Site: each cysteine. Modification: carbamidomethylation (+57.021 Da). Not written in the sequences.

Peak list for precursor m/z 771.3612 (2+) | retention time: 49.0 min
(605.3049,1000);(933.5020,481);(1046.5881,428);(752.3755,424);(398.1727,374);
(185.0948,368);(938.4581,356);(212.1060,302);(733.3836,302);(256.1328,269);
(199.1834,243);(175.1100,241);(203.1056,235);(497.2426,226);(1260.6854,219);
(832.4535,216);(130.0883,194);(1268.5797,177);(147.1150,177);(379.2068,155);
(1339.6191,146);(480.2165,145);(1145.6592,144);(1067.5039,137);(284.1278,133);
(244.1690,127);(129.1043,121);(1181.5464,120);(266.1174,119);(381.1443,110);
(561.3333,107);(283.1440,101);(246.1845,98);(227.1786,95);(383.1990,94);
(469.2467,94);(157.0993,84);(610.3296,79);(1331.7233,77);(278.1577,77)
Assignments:
129.1043: y1-H2O
130.0883: y1-NH3
147.1150: y1
175.1100: a2
185.0948: b2-H2O
203.1056: b2
256.1328: b3-H2O
278.1577: y2
379.2068: y3
605.3049: y5
752.3755: y6
938.4581: y7
1067.5039: y8
1181.5464: y9
1268.5797: y10
1339.6191: y11
Top hit: TTASNEWFPETMK
Posterior probability: 0.99
Also possible: none in contention
Mods: none
Theoretical neutral mass: 1540.6868 Da
Precursor mass error: +13.6 ppm
Explained intensity: 49%
Cleavages seen: 10 of 12
Observed mass: 1540.708 Da
Residues whose order the peaks leave open: P9-E10
Apparently also in the isolation window: NPADVLTVGDSVEVK [z=2] - b2 212.1060, y2 246.1845, b3 283.1440, b4 398.1727, b5 497.2426, y5 561.3333, b6 610.3296, y7 733.3836, y8 832.4535, y9 933.5020, y10 1046.5881, y11 1145.6592, y12 1260.6854, y13 1331.7233

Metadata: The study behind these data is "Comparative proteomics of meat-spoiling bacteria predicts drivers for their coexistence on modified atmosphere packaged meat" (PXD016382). The sample: material: bacterial cells; medium: meat simulation medium; time: exponential growth phase. The peptides result from digestion with trypsin. The fragmentation method was HCD, and the measurements were made on Q Exactive HF-X.